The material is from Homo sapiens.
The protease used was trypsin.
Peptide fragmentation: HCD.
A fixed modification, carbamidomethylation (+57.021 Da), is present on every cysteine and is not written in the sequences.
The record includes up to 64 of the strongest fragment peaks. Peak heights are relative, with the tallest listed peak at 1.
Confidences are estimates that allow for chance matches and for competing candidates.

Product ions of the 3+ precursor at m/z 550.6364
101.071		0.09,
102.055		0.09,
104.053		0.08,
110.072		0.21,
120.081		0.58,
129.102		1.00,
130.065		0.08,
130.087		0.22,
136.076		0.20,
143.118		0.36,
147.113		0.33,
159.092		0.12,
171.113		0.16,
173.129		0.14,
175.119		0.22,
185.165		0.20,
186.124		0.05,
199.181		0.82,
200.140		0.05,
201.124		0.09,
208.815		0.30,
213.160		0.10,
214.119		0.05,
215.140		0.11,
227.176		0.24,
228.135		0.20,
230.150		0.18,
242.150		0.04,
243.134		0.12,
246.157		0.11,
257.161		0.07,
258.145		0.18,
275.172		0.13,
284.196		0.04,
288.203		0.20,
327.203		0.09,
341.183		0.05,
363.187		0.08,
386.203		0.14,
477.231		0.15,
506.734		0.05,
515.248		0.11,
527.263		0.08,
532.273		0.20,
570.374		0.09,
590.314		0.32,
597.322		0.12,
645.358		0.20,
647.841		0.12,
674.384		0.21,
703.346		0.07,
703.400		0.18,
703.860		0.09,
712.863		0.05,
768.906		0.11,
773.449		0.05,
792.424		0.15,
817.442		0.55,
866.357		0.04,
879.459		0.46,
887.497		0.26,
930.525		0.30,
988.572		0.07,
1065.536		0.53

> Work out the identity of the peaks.
y1 +K = 147.113, y2 +Q = 275.172, y4 +QE = 532.273, y5 +L = 645.358, y6 +F = 792.424, y7 +S = 879.459, y8 +W = 1065.536, y9²⁺ +K = 597.322, y10²⁺ +T = 647.841, y12²⁺ +LE = 768.906, b2 +LL = 227.176, y1-H2O = 129.102, y1-NH3 = 130.087, y2-H2O = 257.161, y2-NH3 = 258.145, y3-H2O = 386.203, y4-NH3 = 515.248, a2 = 199.181, internal-LE-CO = 215.140, internal-TK = 230.150, internal-LQ = 242.150, internal-LE = 243.134, imm Q = 101.071, imm E = 102.055, imm F = 120.081, imm W = 159.092

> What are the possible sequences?
LLETKWSFLQEQK, 99%